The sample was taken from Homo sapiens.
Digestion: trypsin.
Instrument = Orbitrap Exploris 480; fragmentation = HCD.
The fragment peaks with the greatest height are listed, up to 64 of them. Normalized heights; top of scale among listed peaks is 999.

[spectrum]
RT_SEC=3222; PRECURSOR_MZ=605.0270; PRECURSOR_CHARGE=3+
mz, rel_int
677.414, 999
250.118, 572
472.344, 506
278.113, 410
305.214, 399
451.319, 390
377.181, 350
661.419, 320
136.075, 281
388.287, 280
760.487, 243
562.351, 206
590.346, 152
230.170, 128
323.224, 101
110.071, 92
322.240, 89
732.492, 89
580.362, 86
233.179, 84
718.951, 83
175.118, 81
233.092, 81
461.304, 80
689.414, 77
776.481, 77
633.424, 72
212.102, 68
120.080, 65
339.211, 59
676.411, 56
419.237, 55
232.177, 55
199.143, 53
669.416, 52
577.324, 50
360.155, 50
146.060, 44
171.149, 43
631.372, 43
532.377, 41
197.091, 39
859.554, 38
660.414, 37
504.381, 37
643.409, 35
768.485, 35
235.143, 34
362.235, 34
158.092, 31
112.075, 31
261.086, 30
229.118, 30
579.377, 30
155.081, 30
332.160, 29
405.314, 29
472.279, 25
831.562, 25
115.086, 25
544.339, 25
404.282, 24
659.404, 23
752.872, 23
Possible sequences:
  NYVVEK[TMTpro]VPEK[TMTpro] (very high)
Mods: a TMTpro tag on K6 and a TMTpro tag on K10; Chemical formula: C71[13C]14H139N15[15N]4O23; Monoisotopic mass: 1812.0642 Da; Bond coverage: 7 of 9; From protein: L-amino-acid oxidase (IL4I1, Q96RQ9); Protein positions: 156-165; Species: Homo sapiens; Observed mass: 1812.059 Da
Assigned peaks: Y immonium (136.075), internal VV-CO (171.149), internal VV (199.143), internal VE (229.118), a2 (250.118), b2-NH3 (261.086), b2 (278.113), tag ion (305.214), y3++ (339.211), b3-NH3 (360.155), b3 (377.181), y1 (451.319), internal K[TMTpro]V-CO (504.381), internal K[TMTpro]V (532.377), y2-H2O (562.351), y2 (580.362), internal VEK[TMTpro]-H2O (643.409), y3-H2O (659.404), y6-H2O++ (660.414), internal VEK[TMTpro] (661.419), y6++ (669.416), y3 (677.414), y7++ (718.951), internal VVEK[TMTpro] (760.487), y8++ (768.485), y4 (776.481)